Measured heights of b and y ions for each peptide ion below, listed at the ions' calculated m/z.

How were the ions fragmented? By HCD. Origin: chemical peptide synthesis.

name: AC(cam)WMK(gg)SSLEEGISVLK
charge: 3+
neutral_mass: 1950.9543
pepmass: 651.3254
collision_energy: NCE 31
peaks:
232.0750 1000 [b2]; 874.4880 810 [y8]; 745.4454 700 [y7]; 616.4028 650 [y6];
702.3907 410 [y12++]; 418.1544 380 [b3]; 446.2973 380 [y4]; 1161.6361 380 [y11];
860.9506 370 [y14++]; 767.9109 330 [y13++]; 1074.6041 250 [y10]; 260.1969 240 [y2];
987.5721 190 [y9]; 147.1128 170 [y1]; 359.2653 100 [y3]; 559.3813 100 [y5];
549.1948 90 [b4]; 965.3968 80 [b7]; 1403.7740 80 [y12]; 791.3327 50 [b5];
1078.4808 40 [b8]; 494.2897 30 [y9++]; 581.3217 30 [y11++]; 396.1700 20 [b5++];
878.3647 20 [b6]

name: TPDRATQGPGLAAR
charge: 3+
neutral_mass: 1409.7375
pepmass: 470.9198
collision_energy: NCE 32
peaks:
487.2987 1000 [y5]; 655.3522 890 [y13++]; 641.3729 850 [y7]; 584.3515 830 [y6];
292.6794 640 [y6++]; 606.8258 440 [y12++]; 317.1932 420 [y3]; 827.4006 390 [b8];
430.2773 280 [y4]; 770.3792 180 [b7]; 175.1190 150 [y1]; 541.2729 150 [b5];
549.3123 120 [y11++]; 246.1561 80 [y2]; 471.2618 60 [y10++]; 769.4315 60 [y8];
271.1401 50 [b5++]; 414.2039 50 [b8++]; 470.2358 50 [b4]; 199.1077 40 [b2];
321.6639 40 [b6++]; 981.4749 40 [b10]; 385.6932 30 [b7++]; 870.4792 20 [y9];
941.5163 20 [y10]; 491.2411 10 [b10++]

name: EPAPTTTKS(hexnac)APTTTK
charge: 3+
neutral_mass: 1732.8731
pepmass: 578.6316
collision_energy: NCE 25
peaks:
547.3086 1000 [y5]; 718.8776 680 [y12++]; 754.3961 530 [y13++]; 618.3457 400 [y6];
248.1605 180 [y2]; 274.1579 150 [y5++]; 569.3035 150 [y9++]; 147.1128 140 [y1];
518.7797 120 [y8++]; 298.1397 100 [b3]; 619.8273 90 [y10++]; 670.3512 80 [y11++];
227.1026 60 [b2]; 349.2082 50 [y3]; 802.9225 50 [y14++]; 1036.5521 50 [y8];
908.4571 40 [y7]

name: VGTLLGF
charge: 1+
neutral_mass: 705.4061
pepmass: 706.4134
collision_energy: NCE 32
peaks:
371.2289 1000 [b4]; 484.3130 650 [b5]; 258.1448 450 [b3]; 223.1077 230 [y2];
541.3344 180 [b6]; 166.0863 110 [y1]

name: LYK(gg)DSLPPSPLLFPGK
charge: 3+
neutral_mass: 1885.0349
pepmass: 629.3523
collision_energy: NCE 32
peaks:
526.8106 1000 [y10++]; 301.1870 600 [y3]; 834.4356 490 [b6]; 955.5612 490 [y9];
771.4763 340 [y7]; 558.2902 290 [b9++]; 448.2554 230 [y4]; 386.2418 190 [y7++];
1052.6139 170 [y10]; 721.3515 160 [b5]; 561.3395 140 [y5]; 858.5084 140 [y8];
478.2842 100 [y9++]; 519.2925 100 [b3]; 204.1343 80 [y2]; 674.4236 80 [y6];
147.1128 70 [y1]; 277.1547 50 [b2]; 466.2478 40 [b7++]; 634.3195 40 [b4];
1115.5731 40 [b9]; 429.7578 20 [y8++]; 931.4883 20 [b7]

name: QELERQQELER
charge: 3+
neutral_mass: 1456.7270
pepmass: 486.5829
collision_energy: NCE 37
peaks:
600.8202 1000 [y9++]; 175.1190 630 [y1]; 544.2782 590 [y8++]; 479.7569 480 [y7++];
417.2456 400 [y3]; 546.2882 330 [y4]; 665.3415 240 [y10++]; 656.3362 190 [b5];
784.3948 180 [b6]; 304.1616 170 [y2]; 674.3468 150 [y5]; 802.4053 150 [y6];
258.1085 50 [b2]; 392.7010 50 [b6++]; 328.6718 30 [b5++]; 642.3149 30 [b10++];
371.1925 10 [b3]

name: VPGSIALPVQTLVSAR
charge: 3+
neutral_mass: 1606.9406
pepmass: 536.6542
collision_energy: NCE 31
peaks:
646.3882 1000 [y6]; 432.2565 985 [y4]; 638.3872 894 [b7]; 774.4468 894 [y7];
545.3406 545 [y5]; 333.1881 500 [y3]; 197.1284 364 [b2]; 175.1190 273 [y1];
970.5680 242 [y9]; 525.3031 227 [b6]; 485.7876 151 [y9++]; 834.5084 136 [b9];
1176.6987 121 [b12]